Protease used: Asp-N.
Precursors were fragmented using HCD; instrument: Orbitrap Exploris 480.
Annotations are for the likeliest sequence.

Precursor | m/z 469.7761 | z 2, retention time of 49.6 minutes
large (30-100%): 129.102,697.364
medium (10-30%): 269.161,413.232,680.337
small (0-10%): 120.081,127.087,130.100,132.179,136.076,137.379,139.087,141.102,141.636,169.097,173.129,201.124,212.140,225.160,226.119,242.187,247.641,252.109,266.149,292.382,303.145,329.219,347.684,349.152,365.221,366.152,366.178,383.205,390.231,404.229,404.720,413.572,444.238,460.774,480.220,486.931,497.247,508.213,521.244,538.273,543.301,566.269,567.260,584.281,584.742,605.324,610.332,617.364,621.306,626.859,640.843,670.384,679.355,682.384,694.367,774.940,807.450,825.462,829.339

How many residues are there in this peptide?
8 amino acid residues.

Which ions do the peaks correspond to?
225.160: b2-NH3 | 242.187: b2 | 269.161: y2 | 329.219: b3 | 366.152: int NNH | 366.178: y3-NH3 | 383.205: y3 | 404.229: b7++ | 404.720: y7-NH3++ | 413.232: y7++ | 460.774: precursor-H2O++ | 480.220: y4-NH3 | 497.247: y4 | 610.332: y5 | 670.384: b6 | 679.355: y6-H2O | 680.337: y6-NH3 | 697.364: y6 | 807.450: b7 | 825.462: y7

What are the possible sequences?
* LKSLNNHL (prob. 0.99)

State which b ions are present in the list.
b2, b3, b6 and b7.

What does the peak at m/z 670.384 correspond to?
m/z 670.384 is labelled b6, which refers to the first 6 residues (LKSLNN), charge 1+.

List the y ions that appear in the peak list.
y2, y3, y4, y5, y6 and y7.